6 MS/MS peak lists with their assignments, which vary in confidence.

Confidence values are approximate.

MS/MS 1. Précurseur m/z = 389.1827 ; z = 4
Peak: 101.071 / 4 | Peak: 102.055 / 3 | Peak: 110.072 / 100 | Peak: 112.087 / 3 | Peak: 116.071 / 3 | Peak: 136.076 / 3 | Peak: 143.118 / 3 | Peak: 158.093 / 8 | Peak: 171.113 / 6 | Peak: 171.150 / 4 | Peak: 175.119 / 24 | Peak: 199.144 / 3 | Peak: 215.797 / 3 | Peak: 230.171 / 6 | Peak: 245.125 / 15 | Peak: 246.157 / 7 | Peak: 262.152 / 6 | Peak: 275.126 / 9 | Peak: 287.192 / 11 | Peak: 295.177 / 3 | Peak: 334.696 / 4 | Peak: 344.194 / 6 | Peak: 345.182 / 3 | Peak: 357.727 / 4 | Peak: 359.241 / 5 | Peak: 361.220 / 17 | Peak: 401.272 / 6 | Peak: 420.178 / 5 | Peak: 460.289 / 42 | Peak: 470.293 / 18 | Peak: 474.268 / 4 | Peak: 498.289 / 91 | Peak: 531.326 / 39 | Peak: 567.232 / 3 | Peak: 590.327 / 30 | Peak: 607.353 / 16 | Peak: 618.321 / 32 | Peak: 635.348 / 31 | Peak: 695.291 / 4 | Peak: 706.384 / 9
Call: HHYEQQQEDLAR, confident
Mass error: -0.1 ppm
Labelled peaks:
Peak: 101.071 / 4 Imm-Q | Peak: 102.055 / 3 Imm-E | Peak: 110.072 / 100 Imm-H | Peak: 112.087 / 3 Imm-R-NH3 | Peak: 116.071 / 3 unassigned | Peak: 136.076 / 3 Imm-Y | Peak: 143.118 / 3 unassigned | Peak: 158.093 / 8 y1-NH3+ | Peak: 171.113 / 6 unassigned | Peak: 171.150 / 4 unassigned | Peak: 175.119 / 24 y1+ | Peak: 199.144 / 3 unassigned | Peak: 215.797 / 3 unassigned | Peak: 230.171 / 6 unassigned | Peak: 245.125 / 15 unassigned | Peak: 246.157 / 7 y2+ | Peak: 262.152 / 6 unassigned | Peak: 275.126 / 9 b2+ | Peak: 287.192 / 11 unassigned | Peak: 295.177 / 3 unassigned | Peak: 334.696 / 4 unassigned | Peak: 344.194 / 6 unassigned | Peak: 345.182 / 3 unassigned | Peak: 357.727 / 4 unassigned | Peak: 359.241 / 5 y3+ | Peak: 361.220 / 17 unassigned | Peak: 401.272 / 6 unassigned | Peak: 420.178 / 5 b3-H2O+ | Peak: 460.289 / 42 unassigned | Peak: 470.293 / 18 unassigned | Peak: 474.268 / 4 y4+ | Peak: 498.289 / 91 unassigned | Peak: 531.326 / 39 unassigned | Peak: 567.232 / 3 b4+ | Peak: 590.327 / 30 unassigned | Peak: 607.353 / 16 unassigned | Peak: 618.321 / 32 unassigned | Peak: 635.348 / 31 unassigned | Peak: 695.291 / 4 b5+ | Peak: 706.384 / 9 unassigned

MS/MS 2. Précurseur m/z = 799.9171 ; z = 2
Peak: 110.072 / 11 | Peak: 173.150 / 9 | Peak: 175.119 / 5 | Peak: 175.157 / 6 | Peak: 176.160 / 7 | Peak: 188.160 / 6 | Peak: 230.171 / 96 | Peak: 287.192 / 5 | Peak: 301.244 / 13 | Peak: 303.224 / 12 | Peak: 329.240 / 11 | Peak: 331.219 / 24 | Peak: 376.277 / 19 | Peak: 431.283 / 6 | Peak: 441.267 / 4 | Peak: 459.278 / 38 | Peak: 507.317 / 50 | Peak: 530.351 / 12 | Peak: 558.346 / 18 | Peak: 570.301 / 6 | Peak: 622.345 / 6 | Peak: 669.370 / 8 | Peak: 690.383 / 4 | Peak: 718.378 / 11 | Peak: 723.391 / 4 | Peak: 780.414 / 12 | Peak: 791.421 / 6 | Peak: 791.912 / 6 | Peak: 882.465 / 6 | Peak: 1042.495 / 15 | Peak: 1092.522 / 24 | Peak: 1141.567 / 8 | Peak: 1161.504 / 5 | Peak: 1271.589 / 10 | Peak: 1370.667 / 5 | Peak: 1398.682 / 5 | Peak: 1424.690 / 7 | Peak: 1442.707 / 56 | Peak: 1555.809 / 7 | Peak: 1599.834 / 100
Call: (tmt)-TQVC(cam)TGTDMK(tmt), confident
Mass error: -0.8 ppm | Taxon: Homo sapiens
Labelled peaks:
Peak: 110.072 / 11 unassigned | Peak: 173.150 / 9 unassigned | Peak: 175.119 / 5 unassigned | Peak: 175.157 / 6 unassigned | Peak: 176.160 / 7 unassigned | Peak: 188.160 / 6 unassigned | Peak: 230.171 / 96 intact tag | Peak: 287.192 / 5 unassigned | Peak: 301.244 / 13 unassigned | Peak: 303.224 / 12 a1+ | Peak: 329.240 / 11 unassigned | Peak: 331.219 / 24 b1+ | Peak: 376.277 / 19 y1+ | Peak: 431.283 / 6 a2+ | Peak: 441.267 / 4 b2-H2O+ | Peak: 459.278 / 38 b2+ | Peak: 507.317 / 50 y2+ | Peak: 530.351 / 12 a3+ | Peak: 558.346 / 18 b3+ | Peak: 570.301 / 6 unassigned | Peak: 622.345 / 6 y3+ | Peak: 669.370 / 8 unassigned | Peak: 690.383 / 4 a4+ | Peak: 718.378 / 11 b4+ | Peak: 723.391 / 4 y4+ | Peak: 780.414 / 12 y5+ | Peak: 791.421 / 6 unassigned | Peak: 791.912 / 6 unassigned | Peak: 882.465 / 6 unassigned | Peak: 1042.495 / 15 unassigned | Peak: 1092.522 / 24 b8+ | Peak: 1141.567 / 8 unassigned | Peak: 1161.504 / 5 unassigned | Peak: 1271.589 / 10 unassigned | Peak: 1370.667 / 5 unassigned | Peak: 1398.682 / 5 unassigned | Peak: 1424.690 / 7 unassigned | Peak: 1442.707 / 56 unassigned | Peak: 1555.809 / 7 unassigned | Peak: 1599.834 / 100 unassigned

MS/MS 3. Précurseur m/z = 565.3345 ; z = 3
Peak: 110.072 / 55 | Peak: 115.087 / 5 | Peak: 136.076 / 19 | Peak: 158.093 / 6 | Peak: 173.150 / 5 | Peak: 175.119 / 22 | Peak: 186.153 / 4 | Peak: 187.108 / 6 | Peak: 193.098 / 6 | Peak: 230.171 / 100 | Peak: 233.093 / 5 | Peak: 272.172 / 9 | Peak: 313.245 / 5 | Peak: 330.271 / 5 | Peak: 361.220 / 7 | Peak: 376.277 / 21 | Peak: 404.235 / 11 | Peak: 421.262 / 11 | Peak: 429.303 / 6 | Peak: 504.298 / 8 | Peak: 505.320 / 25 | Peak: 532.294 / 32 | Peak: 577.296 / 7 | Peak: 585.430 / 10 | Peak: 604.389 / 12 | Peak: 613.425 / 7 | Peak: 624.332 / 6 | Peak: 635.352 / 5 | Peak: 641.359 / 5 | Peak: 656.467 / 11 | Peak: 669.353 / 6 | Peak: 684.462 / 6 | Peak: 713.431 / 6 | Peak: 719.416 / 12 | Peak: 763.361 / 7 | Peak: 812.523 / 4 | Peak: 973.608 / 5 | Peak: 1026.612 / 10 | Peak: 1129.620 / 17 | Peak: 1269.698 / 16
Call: K(tmt)ALAAAGYDVEK(tmt), leaning / (tmt)-KALAAAGYDVEK(tmt), doubtful
Positional isomers that this scan does not fully resolve.
Labelled peaks for the first candidate:
Peak: 110.072 / 55 unassigned | Peak: 115.087 / 5 unassigned | Peak: 136.076 / 19 Imm-Y | Peak: 158.093 / 6 unassigned | Peak: 173.150 / 5 unassigned | Peak: 175.119 / 22 unassigned | Peak: 186.153 / 4 unassigned | Peak: 187.108 / 6 unassigned | Peak: 193.098 / 6 unassigned | Peak: 230.171 / 100 intact tag | Peak: 233.093 / 5 unassigned | Peak: 272.172 / 9 unassigned | Peak: 313.245 / 5 unassigned | Peak: 330.271 / 5 a1+ | Peak: 361.220 / 7 unassigned | Peak: 376.277 / 21 y1+ | Peak: 404.235 / 11 unassigned | Peak: 421.262 / 11 unassigned | Peak: 429.303 / 6 b2+ | Peak: 504.298 / 8 unassigned | Peak: 505.320 / 25 y2+ | Peak: 532.294 / 32 unassigned | Peak: 577.296 / 7 unassigned | Peak: 585.430 / 10 a4+ | Peak: 604.389 / 12 y3+ | Peak: 613.425 / 7 b4+ | Peak: 624.332 / 6 unassigned | Peak: 635.352 / 5 unassigned | Peak: 641.359 / 5 unassigned | Peak: 656.467 / 11 a5+ | Peak: 669.353 / 6 unassigned | Peak: 684.462 / 6 b5+ | Peak: 713.431 / 6 unassigned | Peak: 719.416 / 12 y4+ | Peak: 763.361 / 7 unassigned | Peak: 812.523 / 4 b7+ | Peak: 973.608 / 5 unassigned | Peak: 1026.612 / 10 unassigned | Peak: 1129.620 / 17 unassigned | Peak: 1269.698 / 16 unassigned

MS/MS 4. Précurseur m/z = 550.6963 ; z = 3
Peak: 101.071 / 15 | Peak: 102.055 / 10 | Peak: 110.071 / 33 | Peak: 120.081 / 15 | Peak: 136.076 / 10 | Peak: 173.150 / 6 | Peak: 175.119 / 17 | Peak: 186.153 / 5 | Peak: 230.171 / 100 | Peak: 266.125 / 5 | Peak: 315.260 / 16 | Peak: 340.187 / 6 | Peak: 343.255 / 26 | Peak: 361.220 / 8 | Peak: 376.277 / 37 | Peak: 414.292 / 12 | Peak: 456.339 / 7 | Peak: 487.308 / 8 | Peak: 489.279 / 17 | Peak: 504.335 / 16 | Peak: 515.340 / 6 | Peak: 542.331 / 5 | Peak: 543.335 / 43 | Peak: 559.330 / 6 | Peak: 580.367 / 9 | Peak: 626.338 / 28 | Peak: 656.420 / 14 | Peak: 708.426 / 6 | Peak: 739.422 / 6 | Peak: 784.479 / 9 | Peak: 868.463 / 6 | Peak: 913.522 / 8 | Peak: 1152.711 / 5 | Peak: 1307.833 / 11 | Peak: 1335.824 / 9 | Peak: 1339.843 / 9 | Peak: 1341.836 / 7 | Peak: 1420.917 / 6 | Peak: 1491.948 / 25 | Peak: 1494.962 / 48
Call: (tmt)-ILQK(tmt)QGFK(tmt) isolated at M+1, confident
Taxon: Homo sapiens
Labelled peaks:
Peak: 101.071 / 15 Imm-Q | Peak: 102.055 / 10 unassigned | Peak: 110.071 / 33 unassigned | Peak: 120.081 / 15 Imm-F | Peak: 136.076 / 10 unassigned | Peak: 173.150 / 6 unassigned | Peak: 175.119 / 17 unassigned | Peak: 186.153 / 5 unassigned | Peak: 230.171 / 100 intact tag | Peak: 266.125 / 5 unassigned | Peak: 315.260 / 16 a1+ | Peak: 340.187 / 6 unassigned | Peak: 343.255 / 26 b1+ | Peak: 361.220 / 8 unassigned | Peak: 376.277 / 37 y1+ | Peak: 414.292 / 12 unassigned | Peak: 456.339 / 7 b2+ | Peak: 487.308 / 8 unassigned | Peak: 489.279 / 17 unassigned | Peak: 504.335 / 16 unassigned | Peak: 515.340 / 6 unassigned | Peak: 542.331 / 5 unassigned | Peak: 543.335 / 43 unassigned | Peak: 559.330 / 6 unassigned | Peak: 580.367 / 9 y3+ | Peak: 626.338 / 28 unassigned | Peak: 656.420 / 14 unassigned | Peak: 708.426 / 6 y4+ | Peak: 739.422 / 6 unassigned | Peak: 784.479 / 9 unassigned | Peak: 868.463 / 6 unassigned | Peak: 913.522 / 8 unassigned | Peak: 1152.711 / 5 unassigned | Peak: 1307.833 / 11 unassigned | Peak: 1335.824 / 9 unassigned | Peak: 1339.843 / 9 unassigned | Peak: 1341.836 / 7 unassigned | Peak: 1420.917 / 6 unassigned | Peak: 1491.948 / 25 unassigned | Peak: 1494.962 / 48 unassigned

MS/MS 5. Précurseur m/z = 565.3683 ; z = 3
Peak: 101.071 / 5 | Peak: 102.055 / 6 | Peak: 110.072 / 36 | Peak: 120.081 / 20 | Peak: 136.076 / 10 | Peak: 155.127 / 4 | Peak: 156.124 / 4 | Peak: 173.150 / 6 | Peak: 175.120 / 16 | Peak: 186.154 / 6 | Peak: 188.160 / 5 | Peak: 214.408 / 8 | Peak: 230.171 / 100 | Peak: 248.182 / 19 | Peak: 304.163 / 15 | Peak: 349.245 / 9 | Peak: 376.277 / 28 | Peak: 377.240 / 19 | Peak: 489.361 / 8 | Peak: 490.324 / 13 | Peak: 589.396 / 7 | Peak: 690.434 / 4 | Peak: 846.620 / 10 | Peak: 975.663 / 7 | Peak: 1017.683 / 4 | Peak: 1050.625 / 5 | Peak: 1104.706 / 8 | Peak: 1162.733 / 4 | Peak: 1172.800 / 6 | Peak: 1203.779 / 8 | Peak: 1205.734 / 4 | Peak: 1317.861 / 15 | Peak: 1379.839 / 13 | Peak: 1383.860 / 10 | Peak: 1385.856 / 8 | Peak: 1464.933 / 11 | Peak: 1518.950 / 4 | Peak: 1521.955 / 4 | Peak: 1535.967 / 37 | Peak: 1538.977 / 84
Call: (tmt)-FLVEEK(tmt)IK(tmt) isolated at M+1, confident
Taxon: Homo sapiens
Labelled peaks:
Peak: 101.071 / 5 unassigned | Peak: 102.055 / 6 Imm-E | Peak: 110.072 / 36 unassigned | Peak: 120.081 / 20 Imm-F | Peak: 136.076 / 10 unassigned | Peak: 155.127 / 4 unassigned | Peak: 156.124 / 4 unassigned | Peak: 173.150 / 6 unassigned | Peak: 175.120 / 16 unassigned | Peak: 186.154 / 6 unassigned | Peak: 188.160 / 5 unassigned | Peak: 214.408 / 8 unassigned | Peak: 230.171 / 100 intact tag | Peak: 248.182 / 19 unassigned | Peak: 304.163 / 15 unassigned | Peak: 349.245 / 9 a1+ | Peak: 376.277 / 28 y1+ | Peak: 377.240 / 19 b1+ | Peak: 489.361 / 8 y2+ | Peak: 490.324 / 13 b2+ | Peak: 589.396 / 7 b3+ | Peak: 690.434 / 4 unassigned | Peak: 846.620 / 10 y3+ | Peak: 975.663 / 7 y4+ | Peak: 1017.683 / 4 unassigned | Peak: 1050.625 / 5 unassigned | Peak: 1104.706 / 8 y5+ | Peak: 1162.733 / 4 unassigned | Peak: 1172.800 / 6 unassigned | Peak: 1203.779 / 8 y6+ | Peak: 1205.734 / 4 unassigned | Peak: 1317.861 / 15 unassigned | Peak: 1379.839 / 13 unassigned | Peak: 1383.860 / 10 unassigned | Peak: 1385.856 / 8 unassigned | Peak: 1464.933 / 11 unassigned | Peak: 1518.950 / 4 unassigned | Peak: 1521.955 / 4 unassigned | Peak: 1535.967 / 37 unassigned | Peak: 1538.977 / 84 unassigned

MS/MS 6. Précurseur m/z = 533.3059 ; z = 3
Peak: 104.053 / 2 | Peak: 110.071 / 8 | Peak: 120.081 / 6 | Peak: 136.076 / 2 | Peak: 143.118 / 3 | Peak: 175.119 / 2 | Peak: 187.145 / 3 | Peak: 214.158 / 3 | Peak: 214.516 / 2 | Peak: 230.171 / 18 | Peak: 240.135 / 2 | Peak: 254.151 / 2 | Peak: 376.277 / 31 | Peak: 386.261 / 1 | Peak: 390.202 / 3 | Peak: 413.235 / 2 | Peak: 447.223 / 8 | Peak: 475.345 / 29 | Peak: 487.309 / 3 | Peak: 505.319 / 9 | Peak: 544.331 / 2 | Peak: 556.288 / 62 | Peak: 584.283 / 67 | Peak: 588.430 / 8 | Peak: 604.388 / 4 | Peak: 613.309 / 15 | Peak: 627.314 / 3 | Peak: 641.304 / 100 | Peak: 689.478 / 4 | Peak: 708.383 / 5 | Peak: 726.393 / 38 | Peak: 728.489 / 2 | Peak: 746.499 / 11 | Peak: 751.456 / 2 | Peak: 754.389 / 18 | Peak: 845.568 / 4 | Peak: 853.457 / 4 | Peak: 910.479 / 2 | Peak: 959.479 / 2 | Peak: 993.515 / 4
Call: K(tmt)EGMTAFVEK(tmt), tentative / (tmt)-KEGMTAFVEK(tmt), tentative
Positional isomers that this scan does not fully resolve.
Taxon: Homo sapiens
Labelled peaks for the first candidate:
Peak: 104.053 / 2 Imm-M | Peak: 110.071 / 8 unassigned | Peak: 120.081 / 6 Imm-F | Peak: 136.076 / 2 unassigned | Peak: 143.118 / 3 unassigned | Peak: 175.119 / 2 unassigned | Peak: 187.145 / 3 unassigned | Peak: 214.158 / 3 unassigned | Peak: 214.516 / 2 unassigned | Peak: 230.171 / 18 intact tag | Peak: 240.135 / 2 unassigned | Peak: 254.151 / 2 unassigned | Peak: 376.277 / 31 y1+ | Peak: 386.261 / 1 unassigned | Peak: 390.202 / 3 unassigned | Peak: 413.235 / 2 unassigned | Peak: 447.223 / 8 unassigned | Peak: 475.345 / 29 unassigned | Peak: 487.309 / 3 b2+ | Peak: 505.319 / 9 y2+ | Peak: 544.331 / 2 b3+ | Peak: 556.288 / 62 unassigned | Peak: 584.283 / 67 unassigned | Peak: 588.430 / 8 unassigned | Peak: 604.388 / 4 y3+ | Peak: 613.309 / 15 unassigned | Peak: 627.314 / 3 unassigned | Peak: 641.304 / 100 unassigned | Peak: 689.478 / 4 unassigned | Peak: 708.383 / 5 unassigned | Peak: 726.393 / 38 unassigned | Peak: 728.489 / 2 unassigned | Peak: 746.499 / 11 unassigned | Peak: 751.456 / 2 y4+ | Peak: 754.389 / 18 unassigned | Peak: 845.568 / 4 unassigned | Peak: 853.457 / 4 unassigned | Peak: 910.479 / 2 unassigned | Peak: 959.479 / 2 unassigned | Peak: 993.515 / 4 unassigned

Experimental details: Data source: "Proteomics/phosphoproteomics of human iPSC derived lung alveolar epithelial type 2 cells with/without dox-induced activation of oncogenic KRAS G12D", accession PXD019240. This sample is of Homo sapiens origin. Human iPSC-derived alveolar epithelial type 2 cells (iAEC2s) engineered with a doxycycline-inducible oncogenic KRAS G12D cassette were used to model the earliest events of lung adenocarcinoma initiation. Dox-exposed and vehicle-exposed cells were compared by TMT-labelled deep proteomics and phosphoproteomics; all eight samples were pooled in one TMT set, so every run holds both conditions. Protein digestion was performed with trypsin. Tandem mass spectra were obtained on Q Exactive HF-X. Charge deconvolution was applied to those fragments whose charge was readable.